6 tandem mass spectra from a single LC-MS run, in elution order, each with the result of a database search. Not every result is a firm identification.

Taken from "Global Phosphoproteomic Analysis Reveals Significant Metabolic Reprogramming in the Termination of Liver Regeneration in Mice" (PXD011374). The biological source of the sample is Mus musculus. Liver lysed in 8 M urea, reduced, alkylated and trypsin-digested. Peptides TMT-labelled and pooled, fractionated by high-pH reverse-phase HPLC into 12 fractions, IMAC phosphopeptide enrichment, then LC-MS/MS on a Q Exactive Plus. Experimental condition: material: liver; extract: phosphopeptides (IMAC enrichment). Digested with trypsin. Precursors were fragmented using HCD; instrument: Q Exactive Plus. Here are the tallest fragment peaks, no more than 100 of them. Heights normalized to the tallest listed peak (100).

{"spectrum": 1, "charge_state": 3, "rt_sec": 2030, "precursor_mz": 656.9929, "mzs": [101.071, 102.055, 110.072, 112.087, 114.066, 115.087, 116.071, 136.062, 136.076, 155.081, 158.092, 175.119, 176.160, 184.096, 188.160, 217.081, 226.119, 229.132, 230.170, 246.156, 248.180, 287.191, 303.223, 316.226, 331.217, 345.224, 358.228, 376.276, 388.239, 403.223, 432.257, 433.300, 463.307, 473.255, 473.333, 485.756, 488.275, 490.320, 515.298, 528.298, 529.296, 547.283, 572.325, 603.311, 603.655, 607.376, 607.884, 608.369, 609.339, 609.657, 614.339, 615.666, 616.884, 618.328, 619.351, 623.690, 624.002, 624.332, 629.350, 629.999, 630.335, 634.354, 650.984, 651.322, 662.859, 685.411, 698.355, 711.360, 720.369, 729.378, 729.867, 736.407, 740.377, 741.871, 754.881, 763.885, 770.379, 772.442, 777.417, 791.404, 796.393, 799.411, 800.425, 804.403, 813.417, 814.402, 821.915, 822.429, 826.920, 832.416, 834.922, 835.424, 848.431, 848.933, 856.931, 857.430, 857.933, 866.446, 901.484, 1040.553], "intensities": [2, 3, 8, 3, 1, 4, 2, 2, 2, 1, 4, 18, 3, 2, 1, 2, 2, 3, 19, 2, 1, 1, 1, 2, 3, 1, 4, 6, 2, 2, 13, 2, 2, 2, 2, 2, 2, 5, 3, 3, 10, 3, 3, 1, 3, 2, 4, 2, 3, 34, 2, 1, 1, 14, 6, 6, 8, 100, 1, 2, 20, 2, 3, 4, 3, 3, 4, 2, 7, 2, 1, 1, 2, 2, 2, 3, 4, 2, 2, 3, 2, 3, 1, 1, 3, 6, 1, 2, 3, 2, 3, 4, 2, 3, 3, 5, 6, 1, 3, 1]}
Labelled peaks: 175.119: y1 +R, 246.156: y2 +A, 345.224: y3 +V, 432.257: y4 +S, 547.283: y5 +D, 331.217: b1 +[+229.1629]-T, 388.239: b2 +G, 572.325: b4 +PS, 685.411: b5 +L, 772.442: b6 +S, 901.484: b7 +E, 529.296: b8++ +R, 158.092: y1-NH3, 229.132: y2-NH3, 814.402: y8-H3PO4, 485.756: y9-H3PO4++, 1040.553: b8-NH3, 662.859: b11-H3PO4++, 720.369: b12-H3PO4++, 763.885: b13-H3PO4++, 813.417: b14-H3PO4++, 848.933: b15-H3PO4++, 303.223: a1, 624.332: precursor-H3PO4+++, 650.984: precursor-H2O+++, 651.322: precursor-NH3+++, 155.081: internal GP, 217.081: internal SE, 102.055: E immonium, 112.087: R-NH3 immonium, 230.170: intact tag
Best hit: [+229.1629]-TGPSLSERPT[+79.9663]SDSVAR - 55% or [+229.1629]-TGPSLSERPTS[+79.9663]DSVAR - 45%
The peaks do not settle the modification site.
Protein match: Ras association domain-containing protein 8 (Rassf8, Q8CJ96)
Organism: Mus musculus

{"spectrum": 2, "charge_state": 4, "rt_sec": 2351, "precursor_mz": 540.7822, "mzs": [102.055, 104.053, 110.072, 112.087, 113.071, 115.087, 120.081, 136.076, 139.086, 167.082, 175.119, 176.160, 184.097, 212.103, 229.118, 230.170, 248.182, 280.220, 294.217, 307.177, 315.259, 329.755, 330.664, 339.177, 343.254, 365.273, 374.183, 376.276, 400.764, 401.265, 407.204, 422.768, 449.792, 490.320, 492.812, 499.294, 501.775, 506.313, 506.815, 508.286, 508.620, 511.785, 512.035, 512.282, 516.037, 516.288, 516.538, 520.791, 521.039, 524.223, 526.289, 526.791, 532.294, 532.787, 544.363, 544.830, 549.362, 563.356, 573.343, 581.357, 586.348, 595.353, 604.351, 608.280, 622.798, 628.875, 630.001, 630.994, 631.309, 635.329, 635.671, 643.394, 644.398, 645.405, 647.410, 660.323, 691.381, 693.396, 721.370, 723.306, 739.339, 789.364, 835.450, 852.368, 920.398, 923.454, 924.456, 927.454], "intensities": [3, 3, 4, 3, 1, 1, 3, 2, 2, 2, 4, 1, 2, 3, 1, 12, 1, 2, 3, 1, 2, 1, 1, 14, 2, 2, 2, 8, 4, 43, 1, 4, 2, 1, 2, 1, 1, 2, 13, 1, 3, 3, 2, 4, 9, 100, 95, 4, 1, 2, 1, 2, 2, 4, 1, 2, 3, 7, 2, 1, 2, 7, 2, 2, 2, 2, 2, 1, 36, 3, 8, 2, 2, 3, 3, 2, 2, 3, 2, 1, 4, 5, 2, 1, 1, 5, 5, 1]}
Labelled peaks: 175.119: y1 +R, 294.217: b1++ +[+229.1629]-K[+229.1629], 401.265: b3++ +VD, 449.792: b4++ +P, 506.815: b5++ +N, 563.356: b6++ +L, 628.875: b7++ +M, 693.396: b8++ +E, 407.204: y3-H3PO4, 339.177: y5-H3PO4++, 631.309: y10-H3PO4++, 516.288: precursor-H3PO4++++, 212.103: internal PN, 102.055: E immonium, 104.053: M immonium, 112.087: R-NH3 immonium, 136.076: Y immonium, 230.170: intact tag, 516.538: precursor-H3PO4++++ isotope
Best hit: [+229.1629]-K[+229.1629]VDPNLMENRYS[+79.9663]R - 99%
Molecular formula: C84[13C]8H153N24[15N]2O29PS
Protein match: Platelet endothelial cell adhesion molecule (Pecam1, Q08481)
Organism: Mus musculus

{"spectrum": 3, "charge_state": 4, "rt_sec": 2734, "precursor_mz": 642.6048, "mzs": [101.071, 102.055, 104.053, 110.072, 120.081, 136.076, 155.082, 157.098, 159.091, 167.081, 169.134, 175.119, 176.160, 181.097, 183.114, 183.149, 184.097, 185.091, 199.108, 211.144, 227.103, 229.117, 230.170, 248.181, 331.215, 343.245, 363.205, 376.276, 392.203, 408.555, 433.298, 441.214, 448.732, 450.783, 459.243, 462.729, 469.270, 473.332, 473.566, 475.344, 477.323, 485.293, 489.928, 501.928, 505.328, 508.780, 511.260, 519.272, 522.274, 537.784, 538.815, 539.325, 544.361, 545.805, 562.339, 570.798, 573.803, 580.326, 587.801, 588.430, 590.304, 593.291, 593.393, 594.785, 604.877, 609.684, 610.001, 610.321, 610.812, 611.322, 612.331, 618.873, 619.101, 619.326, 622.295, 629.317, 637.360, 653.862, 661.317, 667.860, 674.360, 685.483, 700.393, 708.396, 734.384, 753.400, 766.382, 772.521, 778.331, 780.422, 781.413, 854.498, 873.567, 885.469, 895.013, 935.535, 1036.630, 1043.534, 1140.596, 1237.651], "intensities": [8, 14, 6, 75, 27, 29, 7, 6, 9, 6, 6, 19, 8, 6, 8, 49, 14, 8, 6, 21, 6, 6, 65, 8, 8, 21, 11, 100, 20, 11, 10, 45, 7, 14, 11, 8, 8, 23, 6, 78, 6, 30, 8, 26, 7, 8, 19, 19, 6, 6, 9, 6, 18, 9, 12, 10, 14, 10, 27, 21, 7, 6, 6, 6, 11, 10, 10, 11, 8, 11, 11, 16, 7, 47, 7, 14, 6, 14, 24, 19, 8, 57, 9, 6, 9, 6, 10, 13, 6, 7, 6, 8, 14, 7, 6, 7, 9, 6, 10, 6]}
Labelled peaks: 376.276: y1 +K[+229.1629], 475.344: y2 +V, 588.430: y3 +I, 685.483: y4 +P, 343.245: y4++, 772.521: y5 +S, 873.567: y6 +T, 1036.630: y7 +Y, 462.729: b6++, 519.272: b7++ +L, 587.801: b8++ +H, 392.203: b8+++, 661.317: b9++ +M[+15.9949], 441.214: b9+++, 473.566: b10+++ +P, 766.382: b11++ +L, 511.260: b11+++, 622.295: b3-H2O, 538.815: b8-H3PO4++, 612.331: b9-H3PO4++, 157.098: internal GV, 167.081: internal SP-H2O, 183.149: internal PL-CO, 185.091: internal SP, 211.144: internal PL, 101.071: Q immonium, 104.053: M immonium, 110.072: H immonium, 136.076: Y immonium, 230.170: intact tag
Best hit: [+229.1629]-RSS[+79.9663]QGVLHM[+15.9949]PLYTSPIVK[+229.1629] - 60% or [+229.1629]-RS[+79.9663]SQGVLHM[+15.9949]PLYTSPIVK[+229.1629] - 40%
The peaks do not settle the modification site.
Protein match: Hormone-sensitive lipase (Lipe, P54310)
Organism: Mus musculus

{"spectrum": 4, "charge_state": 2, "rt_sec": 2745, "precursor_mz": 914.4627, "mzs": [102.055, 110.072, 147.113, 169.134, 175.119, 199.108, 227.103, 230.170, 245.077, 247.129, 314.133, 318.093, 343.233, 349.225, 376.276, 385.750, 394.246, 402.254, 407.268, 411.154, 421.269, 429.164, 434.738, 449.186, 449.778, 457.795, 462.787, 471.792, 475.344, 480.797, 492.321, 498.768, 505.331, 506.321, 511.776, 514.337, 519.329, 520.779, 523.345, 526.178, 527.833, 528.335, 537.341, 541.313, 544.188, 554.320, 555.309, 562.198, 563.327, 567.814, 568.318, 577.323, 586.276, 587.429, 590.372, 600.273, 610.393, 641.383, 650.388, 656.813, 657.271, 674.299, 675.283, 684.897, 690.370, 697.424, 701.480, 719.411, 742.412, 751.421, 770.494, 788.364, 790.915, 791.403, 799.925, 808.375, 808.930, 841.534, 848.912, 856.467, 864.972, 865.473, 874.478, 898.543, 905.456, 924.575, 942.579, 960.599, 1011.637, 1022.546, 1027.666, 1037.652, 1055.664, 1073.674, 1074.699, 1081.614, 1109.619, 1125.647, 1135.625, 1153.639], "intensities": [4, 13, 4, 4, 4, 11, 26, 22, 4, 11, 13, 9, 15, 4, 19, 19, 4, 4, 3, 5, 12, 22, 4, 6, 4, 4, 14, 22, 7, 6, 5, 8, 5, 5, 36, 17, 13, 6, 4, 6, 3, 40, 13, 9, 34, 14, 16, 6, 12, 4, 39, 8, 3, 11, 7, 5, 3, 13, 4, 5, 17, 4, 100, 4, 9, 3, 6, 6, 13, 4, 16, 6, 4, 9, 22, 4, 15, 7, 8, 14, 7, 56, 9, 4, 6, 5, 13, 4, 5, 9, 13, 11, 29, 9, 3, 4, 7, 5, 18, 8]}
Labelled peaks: 247.129: y2 +DL, 449.186: y4 +SD, 675.283: y6 +PE, 788.364: y7 +I, 587.429: b1 +[+229.1629]-K[+229.1629], 1153.639: b6, 577.323: b6++, 690.370: b8++ +PE, 791.403: b10++ +SD, 848.912: b11++ +D, 657.271: y6-H2O, 770.494: b3-H3PO4, 841.534: b4-H3PO4, 942.579: b5-H3PO4, 1022.546: b5-H2O, 1055.664: b6-H3PO4, 1135.625: b6-H2O, 528.335: b6-H3PO4++, 568.318: b6-H2O++, 641.383: b8-H3PO4++, 684.897: b9-H3PO4++, 742.412: b10-H3PO4++, 799.925: b11-H3PO4++, 1125.647: a6, 865.473: precursor-H3PO4++, 905.456: precursor-H2O++, 199.108: internal PE-CO, 227.103: internal PE, 314.133: internal PES, 318.093: internal SDD, 429.164: internal PESD, 544.188: internal PESDD, 102.055: E immonium, 230.170: intact tag
Best hit: [+229.1629]-K[+229.1629]NS[+79.9663]ATIPESDDL - 99%
Molecular formula: C69[13C]8H129N16[15N]2O30P
Protein match: Histidine ammonia-lyase (Hal, P35492)
Organism: Mus musculus

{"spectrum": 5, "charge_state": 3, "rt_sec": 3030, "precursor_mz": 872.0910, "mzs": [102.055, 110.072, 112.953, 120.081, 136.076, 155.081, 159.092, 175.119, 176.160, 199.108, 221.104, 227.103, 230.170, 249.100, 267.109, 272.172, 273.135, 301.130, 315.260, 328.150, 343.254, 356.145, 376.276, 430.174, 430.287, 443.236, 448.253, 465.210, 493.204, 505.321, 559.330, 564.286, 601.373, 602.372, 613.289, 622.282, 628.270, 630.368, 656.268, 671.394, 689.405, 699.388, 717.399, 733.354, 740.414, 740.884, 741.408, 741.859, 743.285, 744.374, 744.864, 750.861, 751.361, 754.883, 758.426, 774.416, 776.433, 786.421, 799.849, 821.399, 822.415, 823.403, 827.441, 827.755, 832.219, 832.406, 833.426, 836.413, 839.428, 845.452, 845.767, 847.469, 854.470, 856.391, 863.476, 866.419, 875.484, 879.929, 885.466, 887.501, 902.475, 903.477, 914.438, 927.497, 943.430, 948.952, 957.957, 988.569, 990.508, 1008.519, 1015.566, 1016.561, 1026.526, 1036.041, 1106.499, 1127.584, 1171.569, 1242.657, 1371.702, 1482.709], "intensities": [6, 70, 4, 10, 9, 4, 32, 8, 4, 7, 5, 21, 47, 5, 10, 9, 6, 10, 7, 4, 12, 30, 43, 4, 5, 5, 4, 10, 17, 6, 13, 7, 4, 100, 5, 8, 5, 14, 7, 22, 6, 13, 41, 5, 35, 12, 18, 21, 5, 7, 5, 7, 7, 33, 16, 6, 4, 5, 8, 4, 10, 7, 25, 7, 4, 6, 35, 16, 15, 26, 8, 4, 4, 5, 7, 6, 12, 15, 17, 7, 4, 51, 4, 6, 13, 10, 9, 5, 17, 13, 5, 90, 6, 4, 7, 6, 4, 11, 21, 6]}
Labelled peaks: 376.276: y1 +K[+229.1629], 505.321: y2 +E, 602.372: y3 +P, 943.430: y6 +SSS[+79.9663], 1106.499: y7 +Y, 622.282: y8++ +H, 799.849: y11++ +PEE, 343.254: b1 +[+229.1629]-I, 430.287: b2 +S, 559.330: b3 +E, 630.368: b4 +A, 717.399: b5 +S, 903.477: b6 +W, 1016.561: b7 +L, 1242.657: b9 +PE, 1371.702: b10 +E, 754.883: b11++ +H, 836.413: b12++ +Y, 879.929: b13++ +S, 671.394: y4-H3PO4, 751.361: y4-H2O, 758.426: y5-H3PO4, 845.452: y6-H3PO4, 1008.519: y7-H3PO4, 750.861: y11-H3PO4++, 699.388: b5-H2O, 885.466: b6-H2O, 914.438: b14-H2O++, 957.957: b15-H3PO4++, 315.260: a1, 689.405: a5, 875.484: a6, 988.569: a7, 839.428: precursor-H3PO4+++, 866.419: precursor-NH3+++, 199.108: internal PE-CO, 227.103: internal PE, 249.100: internal EH-H2O, 267.109: internal EH, 273.135: internal HY-CO, 301.130: internal HY, 356.145: internal PEE, 430.174: internal EHY, 493.204: internal PEEH, 656.268: internal PEEHY, 102.055: E immonium, 110.072: H immonium, 136.076: Y immonium, 159.092: W immonium, 230.170: intact tag
Best hit: [+229.1629]-ISEASWLPEEHYSSS[+79.9663]PEK[+229.1629] - 50% or [+229.1629]-ISEASWLPEEHYSS[+79.9663]SPEK[+229.1629] - 30% or [+229.1629]-ISEASWLPEEHYS[+79.9663]SSPEK[+229.1629] - 15%
The peaks do not settle the modification site.
Protein match: DmX-like protein 1 (Dmxl1, Q6PNC0)
Organism: Mus musculus

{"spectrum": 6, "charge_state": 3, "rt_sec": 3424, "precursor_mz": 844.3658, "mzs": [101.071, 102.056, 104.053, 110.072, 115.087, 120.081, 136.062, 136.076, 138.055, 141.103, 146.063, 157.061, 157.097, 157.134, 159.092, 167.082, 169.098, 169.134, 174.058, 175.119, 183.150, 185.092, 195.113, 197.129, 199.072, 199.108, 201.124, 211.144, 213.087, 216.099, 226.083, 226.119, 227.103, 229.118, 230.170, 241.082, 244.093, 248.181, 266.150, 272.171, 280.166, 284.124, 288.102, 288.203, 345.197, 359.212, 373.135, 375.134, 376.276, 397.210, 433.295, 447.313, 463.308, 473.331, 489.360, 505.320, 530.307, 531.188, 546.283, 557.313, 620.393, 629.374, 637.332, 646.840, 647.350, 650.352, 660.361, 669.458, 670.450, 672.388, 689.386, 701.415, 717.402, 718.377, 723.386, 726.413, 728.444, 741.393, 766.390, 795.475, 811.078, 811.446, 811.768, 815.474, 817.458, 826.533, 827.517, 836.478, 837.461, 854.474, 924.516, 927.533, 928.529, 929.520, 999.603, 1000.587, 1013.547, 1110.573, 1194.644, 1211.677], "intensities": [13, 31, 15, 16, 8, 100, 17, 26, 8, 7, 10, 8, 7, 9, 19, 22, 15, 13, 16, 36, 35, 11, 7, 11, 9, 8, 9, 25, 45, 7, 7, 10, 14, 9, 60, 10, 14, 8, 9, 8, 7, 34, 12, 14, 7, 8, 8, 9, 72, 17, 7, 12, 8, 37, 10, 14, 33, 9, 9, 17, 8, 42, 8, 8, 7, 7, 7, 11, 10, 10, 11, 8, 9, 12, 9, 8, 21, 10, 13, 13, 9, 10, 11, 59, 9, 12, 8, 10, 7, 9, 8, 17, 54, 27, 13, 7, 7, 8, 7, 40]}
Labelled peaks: 175.119: y1 +R, 288.203: y2 +L, 530.307: y4 +NQ, 629.374: y5 +V, 728.444: y6 +V, 815.474: y7 +S, 999.603: y9 +AL, 1211.677: y11 +PD, 174.058: b1 +[+42.0106]-M, 288.102: b2 +N, 375.134: b3 +S, 1194.644: y11-NH3, 531.188: b5-H3PO4, 146.063: a1, 284.124: internal PDA, 373.135: internal NEE, 397.210: internal PDAL, 101.071: Q immonium, 102.056: E immonium, 104.053: M immonium
Best hit: [+42.0106]-MNSS[+79.9663]SSTMNEEPDALSVVNQLR - 40% or [+42.0106]-MNSSS[+79.9663]STMNEEPDALSVVNQLR - 35% or [+42.0106]-MNSSSS[+79.9663]TMNEEPDALSVVNQLR - 15% or [+42.0106]-MNSSSST[+79.9663]MNEEPDALSVVNQLR - 10%
The peaks do not settle the modification site.
Protein match: Armadillo repeat-containing protein 1 (Armc1, Q9D7A8)
Organism: Mus musculus